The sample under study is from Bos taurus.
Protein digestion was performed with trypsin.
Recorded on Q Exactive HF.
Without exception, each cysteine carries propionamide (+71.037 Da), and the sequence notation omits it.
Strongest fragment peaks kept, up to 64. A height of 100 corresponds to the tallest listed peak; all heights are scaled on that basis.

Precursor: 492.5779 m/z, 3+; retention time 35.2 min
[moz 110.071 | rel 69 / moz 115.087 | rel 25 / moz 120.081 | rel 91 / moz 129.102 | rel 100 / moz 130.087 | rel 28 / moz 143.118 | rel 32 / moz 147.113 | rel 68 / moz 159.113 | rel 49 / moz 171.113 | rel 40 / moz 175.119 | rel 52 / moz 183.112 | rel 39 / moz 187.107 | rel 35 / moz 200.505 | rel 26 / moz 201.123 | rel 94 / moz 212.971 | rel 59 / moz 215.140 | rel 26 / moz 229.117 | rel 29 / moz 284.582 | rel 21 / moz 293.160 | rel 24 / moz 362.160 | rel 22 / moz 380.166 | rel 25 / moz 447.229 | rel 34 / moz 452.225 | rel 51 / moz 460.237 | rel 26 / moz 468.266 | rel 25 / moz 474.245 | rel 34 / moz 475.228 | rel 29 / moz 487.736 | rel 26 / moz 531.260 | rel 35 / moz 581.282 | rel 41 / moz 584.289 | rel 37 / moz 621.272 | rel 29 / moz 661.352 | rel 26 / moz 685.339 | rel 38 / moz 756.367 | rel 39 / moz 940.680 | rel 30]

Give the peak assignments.
175.119 (y1) | 447.229 (y4) | 584.289 (y5) | 685.339 (y6) | 756.367 (y7) | 452.225 (y8++) | 487.736 (y9++) | 531.260 (y10++) | 229.117 (b2) | 201.123 (a2) | 159.113 (int. VS-CO) | 187.107 (int. VS) | 110.071 (H immonium) | 120.081 (F immonium)

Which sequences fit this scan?
EVSVSAFATHSQGR (99%)